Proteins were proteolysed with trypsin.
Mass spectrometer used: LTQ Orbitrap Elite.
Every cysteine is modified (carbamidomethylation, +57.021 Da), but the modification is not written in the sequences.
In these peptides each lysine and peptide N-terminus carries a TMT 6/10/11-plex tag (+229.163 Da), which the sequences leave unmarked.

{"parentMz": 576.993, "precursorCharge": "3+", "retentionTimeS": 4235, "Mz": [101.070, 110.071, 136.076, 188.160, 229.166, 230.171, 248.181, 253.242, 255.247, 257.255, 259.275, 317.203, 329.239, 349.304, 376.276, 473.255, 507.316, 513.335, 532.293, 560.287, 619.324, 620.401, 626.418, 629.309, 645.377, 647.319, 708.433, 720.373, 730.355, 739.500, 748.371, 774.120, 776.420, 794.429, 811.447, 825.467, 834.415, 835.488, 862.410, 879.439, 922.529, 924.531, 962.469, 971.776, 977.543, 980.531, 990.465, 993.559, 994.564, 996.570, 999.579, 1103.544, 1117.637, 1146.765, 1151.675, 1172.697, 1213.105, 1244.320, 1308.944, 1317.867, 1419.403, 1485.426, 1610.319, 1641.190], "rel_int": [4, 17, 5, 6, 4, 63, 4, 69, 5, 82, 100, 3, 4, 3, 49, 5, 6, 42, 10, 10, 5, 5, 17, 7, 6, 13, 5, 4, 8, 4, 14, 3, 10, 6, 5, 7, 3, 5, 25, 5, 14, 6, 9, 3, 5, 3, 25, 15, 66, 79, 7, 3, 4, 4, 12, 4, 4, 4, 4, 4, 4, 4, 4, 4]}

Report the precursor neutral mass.
Applying (m/z − 1.00728) × 3 yields 1727.957 Da.

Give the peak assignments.
y1+ (376.276), y2+ (513.335), y3+ (626.418), y4+ (739.500), b2+ (473.255), b3+ (560.287), b4+ (647.319), b5+ (748.371), b6+ (862.410), b7+ (990.465), b8+ (1103.544), y8-H2O+ (1151.675), b4-H2O+ (629.309), b5-H2O+ (730.355), a3+ (532.293), a4+ (619.324), a5+ (720.373), a6+ (834.415), a7+ (962.469), imm Q (101.070), imm H (110.071), cleaved tag (230.171)

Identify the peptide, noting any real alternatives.
QDSSTNQLIHK 99%

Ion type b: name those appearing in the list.
b2, b3, b4, b5, b6, b7 and b8.

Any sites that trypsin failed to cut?
Zero.

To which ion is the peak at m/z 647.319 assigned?
m/z 647.319, ion b4+, the first 4 residues (QDSS), charge 1+.

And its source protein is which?
Fumarylacetoacetase-like C-terminal domain-containing protein (MGAL_10B070007, A0A8B6EHT6), residues 219 to 229.